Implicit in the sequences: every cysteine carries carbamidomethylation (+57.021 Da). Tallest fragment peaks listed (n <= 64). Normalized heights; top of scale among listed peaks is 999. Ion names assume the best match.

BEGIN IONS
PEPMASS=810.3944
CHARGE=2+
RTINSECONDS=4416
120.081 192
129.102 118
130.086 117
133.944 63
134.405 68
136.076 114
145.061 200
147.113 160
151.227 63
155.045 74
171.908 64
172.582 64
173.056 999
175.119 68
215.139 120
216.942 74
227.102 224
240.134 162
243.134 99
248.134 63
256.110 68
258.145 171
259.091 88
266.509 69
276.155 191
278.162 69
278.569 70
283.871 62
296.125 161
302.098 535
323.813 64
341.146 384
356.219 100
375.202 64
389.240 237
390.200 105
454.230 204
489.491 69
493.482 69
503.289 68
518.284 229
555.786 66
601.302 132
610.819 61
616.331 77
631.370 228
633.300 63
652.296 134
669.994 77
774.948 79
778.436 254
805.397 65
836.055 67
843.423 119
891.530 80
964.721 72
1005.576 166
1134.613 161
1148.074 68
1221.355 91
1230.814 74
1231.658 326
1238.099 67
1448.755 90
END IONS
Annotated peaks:
* 120.081 = Imm-F
* 129.102 = y1-H2O
* 130.086 = y1-NH3
* 145.061 = a1
* 147.113 = y1
* 173.056 = b1
* 215.139 = int(LE-CO)
* 227.102 = int(PE)
* 243.134 = int(LE)
* 258.145 = y2-H2O
* 276.155 = y2
* 302.098 = b2
* 341.146 = int(PEN)
* 356.219 = int(LEL)
* 375.202 = int(NLF)
* 389.240 = y3
* 390.200 = int(FLE)
* 454.230 = int(PENL)
* 503.289 = y8++
* 518.284 = y4
* 601.302 = int(PENLF)
* 616.331 = y10++
* 631.370 = y5
* 778.436 = y6
* 891.530 = y7
* 1005.576 = y8
* 1134.613 = y9
* 1231.658 = y10
Match: (carb)-EESPENLFLELEK
Confidence: very strong
PTMs: carbamylation on the N-terminus; Chemical formula: C71H110N16O27; Calculated mass: 1618.7726 Da; Share of listed intensity explained: 68%; Bonds covered: 12 of 12; Protein match: Protein virilizer homolog (VIRMA, Q69YN4); Order not fixed by the main ion series: none

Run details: Origin (species): Homo sapiens. Recorded for this sample: clinical group: histologically normal; time: adult; material: monocytes; extract: basic reversed-phase peptide fractionation; method: basic reversed-phase fractionation, LTQ Orbitrap Elite; fraction: 21. Digested with trypsin. Fragmentation | HCD.